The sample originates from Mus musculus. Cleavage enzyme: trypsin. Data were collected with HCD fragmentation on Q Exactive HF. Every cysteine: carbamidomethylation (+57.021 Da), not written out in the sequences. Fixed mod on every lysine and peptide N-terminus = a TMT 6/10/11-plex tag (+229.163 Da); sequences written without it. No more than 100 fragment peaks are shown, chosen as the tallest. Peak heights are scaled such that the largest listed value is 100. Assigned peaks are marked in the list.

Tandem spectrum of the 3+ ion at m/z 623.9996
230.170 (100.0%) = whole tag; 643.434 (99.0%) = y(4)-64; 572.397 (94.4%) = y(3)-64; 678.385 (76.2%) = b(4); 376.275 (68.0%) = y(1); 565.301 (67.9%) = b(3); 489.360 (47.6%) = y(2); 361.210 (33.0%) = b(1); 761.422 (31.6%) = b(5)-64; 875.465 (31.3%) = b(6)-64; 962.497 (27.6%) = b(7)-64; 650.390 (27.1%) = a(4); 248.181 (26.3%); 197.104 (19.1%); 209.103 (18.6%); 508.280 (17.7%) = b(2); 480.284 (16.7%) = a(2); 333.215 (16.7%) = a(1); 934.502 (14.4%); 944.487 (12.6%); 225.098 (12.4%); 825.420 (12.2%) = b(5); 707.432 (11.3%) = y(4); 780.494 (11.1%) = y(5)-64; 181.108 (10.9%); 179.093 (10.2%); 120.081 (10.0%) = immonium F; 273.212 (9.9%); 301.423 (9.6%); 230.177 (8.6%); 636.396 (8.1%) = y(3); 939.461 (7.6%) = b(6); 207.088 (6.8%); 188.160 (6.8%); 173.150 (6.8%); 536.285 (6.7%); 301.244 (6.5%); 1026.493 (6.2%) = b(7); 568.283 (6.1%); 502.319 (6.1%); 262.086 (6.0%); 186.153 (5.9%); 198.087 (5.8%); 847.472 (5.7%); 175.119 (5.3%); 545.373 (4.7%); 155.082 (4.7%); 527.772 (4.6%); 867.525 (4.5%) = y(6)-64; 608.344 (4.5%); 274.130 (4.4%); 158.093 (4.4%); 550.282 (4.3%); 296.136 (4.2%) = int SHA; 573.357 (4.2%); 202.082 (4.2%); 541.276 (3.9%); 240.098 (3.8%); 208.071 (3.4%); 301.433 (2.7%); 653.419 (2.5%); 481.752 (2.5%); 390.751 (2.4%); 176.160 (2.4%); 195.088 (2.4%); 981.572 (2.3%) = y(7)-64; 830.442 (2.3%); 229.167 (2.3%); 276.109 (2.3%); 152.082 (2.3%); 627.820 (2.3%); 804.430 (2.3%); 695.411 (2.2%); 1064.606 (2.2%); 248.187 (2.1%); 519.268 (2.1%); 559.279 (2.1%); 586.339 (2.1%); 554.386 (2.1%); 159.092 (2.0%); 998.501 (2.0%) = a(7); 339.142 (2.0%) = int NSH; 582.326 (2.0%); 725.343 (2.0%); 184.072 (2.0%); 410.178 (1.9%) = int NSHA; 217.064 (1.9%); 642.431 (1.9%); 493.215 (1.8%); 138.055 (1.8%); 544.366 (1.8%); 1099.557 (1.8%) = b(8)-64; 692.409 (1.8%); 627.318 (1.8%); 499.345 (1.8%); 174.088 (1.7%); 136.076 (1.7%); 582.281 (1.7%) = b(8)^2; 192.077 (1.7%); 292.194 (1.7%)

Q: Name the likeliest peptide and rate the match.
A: MFGLM[+15.9949]NSHAM[+15.9949]LK
Probability correct: 0.99
Runners-up: nothing close

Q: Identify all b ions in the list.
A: b1, b2, b3, b4, b5, b6, b7 and b8.